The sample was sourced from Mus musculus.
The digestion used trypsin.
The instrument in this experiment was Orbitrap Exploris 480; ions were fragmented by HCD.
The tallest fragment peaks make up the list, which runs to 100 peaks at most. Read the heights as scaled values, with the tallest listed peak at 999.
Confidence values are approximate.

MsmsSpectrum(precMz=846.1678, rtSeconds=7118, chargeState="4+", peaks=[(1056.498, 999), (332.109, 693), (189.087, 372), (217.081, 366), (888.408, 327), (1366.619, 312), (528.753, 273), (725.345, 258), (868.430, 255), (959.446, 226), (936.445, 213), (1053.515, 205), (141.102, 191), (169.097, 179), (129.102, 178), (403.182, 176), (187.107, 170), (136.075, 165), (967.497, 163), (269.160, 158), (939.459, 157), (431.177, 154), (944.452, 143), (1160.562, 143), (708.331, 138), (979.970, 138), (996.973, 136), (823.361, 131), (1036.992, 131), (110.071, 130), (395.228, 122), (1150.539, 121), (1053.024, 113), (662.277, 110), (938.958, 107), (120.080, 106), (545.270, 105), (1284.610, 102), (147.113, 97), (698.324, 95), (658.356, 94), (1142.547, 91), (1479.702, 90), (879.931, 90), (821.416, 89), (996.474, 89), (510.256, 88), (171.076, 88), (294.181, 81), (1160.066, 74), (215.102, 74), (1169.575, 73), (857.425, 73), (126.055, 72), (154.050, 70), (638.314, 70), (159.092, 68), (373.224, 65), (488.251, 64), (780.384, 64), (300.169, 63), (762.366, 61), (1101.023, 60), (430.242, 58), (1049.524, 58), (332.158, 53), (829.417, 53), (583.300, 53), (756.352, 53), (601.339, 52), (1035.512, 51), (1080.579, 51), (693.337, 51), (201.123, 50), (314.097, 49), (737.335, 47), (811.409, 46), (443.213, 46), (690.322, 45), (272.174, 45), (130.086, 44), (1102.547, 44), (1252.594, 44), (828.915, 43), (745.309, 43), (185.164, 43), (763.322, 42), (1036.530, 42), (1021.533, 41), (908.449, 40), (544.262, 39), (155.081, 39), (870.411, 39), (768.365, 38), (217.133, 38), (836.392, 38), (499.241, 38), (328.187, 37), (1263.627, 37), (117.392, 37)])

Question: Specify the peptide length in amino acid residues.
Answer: Residues: 29.

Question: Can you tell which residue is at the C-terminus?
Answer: That is leucine or isoleucine (L/I).

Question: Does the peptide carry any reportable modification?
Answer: No modification to report.

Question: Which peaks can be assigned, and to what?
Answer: 269.16 -> y2+ +HL | 583.30 -> y4+ +WQ | 698.32 -> y5+ +D | 811.41 -> y6+ +I | 868.43 -> y7+ +G | 967.50 -> y8+ +V | 1080.58 -> y9+ +L | 300.17 -> b2+ +LW | 780.38 -> b6+ | 1252.59 -> b10+ | 879.93 -> b15++ | 944.45 -> b16++ +E | 979.97 -> b17++ +A | 1036.99 -> b18++ +N | 1101.02 -> b19++ +Q | 762.37 -> b6-H2O+ | 1142.55 -> b20-H2O++ | 272.17 -> a2+ | 110.07 -> immonium H | 159.09 -> immonium W

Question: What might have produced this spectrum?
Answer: LWQQHSITEEIGHAQEANQTLVGIDWQHL (near certain, 99%)
Another precursor seems to contribute: SEDVLDYGPFKDIPAYSQDTFK [z=3] - 147.11 -> y1+ | 217.08 -> b2+ | 294.18 -> y2+ | 332.11 -> b3+ | 395.23 -> y3+ | 431.18 -> b4+ | 510.26 -> y4+ | 544.26 -> b5+ | 638.31 -> y5+ | 725.35 -> y6+ | 888.41 -> y7+ | 959.45 -> y8+ | 1056.50 -> y9+ | 1169.58 -> y10+ | 1284.61 -> y11+ | 1366.62 -> b12+ | 1479.70 -> b13+